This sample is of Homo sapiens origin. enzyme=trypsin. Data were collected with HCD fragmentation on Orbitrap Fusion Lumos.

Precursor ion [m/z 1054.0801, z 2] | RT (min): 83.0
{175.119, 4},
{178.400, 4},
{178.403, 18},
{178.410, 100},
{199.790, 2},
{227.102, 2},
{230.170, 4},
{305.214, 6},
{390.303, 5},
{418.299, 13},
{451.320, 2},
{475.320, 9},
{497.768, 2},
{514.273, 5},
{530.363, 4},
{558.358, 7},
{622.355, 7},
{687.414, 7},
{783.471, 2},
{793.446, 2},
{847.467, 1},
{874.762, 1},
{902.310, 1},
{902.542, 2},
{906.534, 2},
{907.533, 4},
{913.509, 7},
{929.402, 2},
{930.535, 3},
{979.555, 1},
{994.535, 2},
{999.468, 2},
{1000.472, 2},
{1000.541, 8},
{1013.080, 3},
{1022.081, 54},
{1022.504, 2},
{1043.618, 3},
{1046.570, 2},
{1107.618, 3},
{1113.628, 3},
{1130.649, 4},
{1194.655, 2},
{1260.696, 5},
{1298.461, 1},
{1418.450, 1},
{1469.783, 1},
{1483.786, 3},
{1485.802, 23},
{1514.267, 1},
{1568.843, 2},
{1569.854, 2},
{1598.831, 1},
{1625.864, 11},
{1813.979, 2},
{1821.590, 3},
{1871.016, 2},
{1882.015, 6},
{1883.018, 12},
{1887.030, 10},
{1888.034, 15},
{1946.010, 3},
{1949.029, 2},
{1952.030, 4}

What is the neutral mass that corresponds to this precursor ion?
2106.146 Da, i.e. (m/z − 1.00728) × 2.

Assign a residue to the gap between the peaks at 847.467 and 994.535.
Observed 147.068, residue mass 147.068, matched to phenylalanine (F).

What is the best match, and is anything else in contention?
[TMTpro]-LGM[Oxidation]PQFLSPEAQSLLR
Conf.: near certain

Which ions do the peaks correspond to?
175.119 is y1, 687.414 is y6, 913.509 is y8, 1000.541 is y9, 1113.628 is y10, 1260.696 is y11, 1485.802 is y13, 418.299 is b1, 475.320 is b2, 622.355 is b3, 847.467 is b5, 994.535 is b6, 1107.618 is b7, 1194.655 is b8, 1568.843 is y14-CH4SO, 1625.864 is y15-CH4SO, 558.358 is b3-CH4SO, 783.471 is b5-CH4SO, 930.535 is b6-CH4SO, 1043.618 is b7-CH4SO, 1130.649 is b8-CH4SO, 390.303 is a1, 1022.081 is p-CH4SO²⁺, 305.214 is whole tag, 1569.854 is y14-CH4SO M+1

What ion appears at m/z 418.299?
m/z 418.299 is b1: the first residue (L), charge 1+.